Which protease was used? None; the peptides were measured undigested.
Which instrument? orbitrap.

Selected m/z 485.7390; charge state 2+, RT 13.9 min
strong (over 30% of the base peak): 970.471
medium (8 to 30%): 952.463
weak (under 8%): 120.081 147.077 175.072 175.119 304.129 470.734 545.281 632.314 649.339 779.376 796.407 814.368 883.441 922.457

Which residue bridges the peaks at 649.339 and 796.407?
A difference of 147.068 is observed; it matches phenylalanine (F), residue mass 147.068.

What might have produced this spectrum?
SSFSGSRSR - confident

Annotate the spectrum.
970.47: precursor, 120.08: imm. F, 632.31: y6-NH3, 779.38: y7-NH3, 796.41: y7, 545.28: y5-NH3, 883.44: y8, 147.08: a2, 175.07: b2, 304.13: b3-H2O, 175.12: y1, 649.34: y6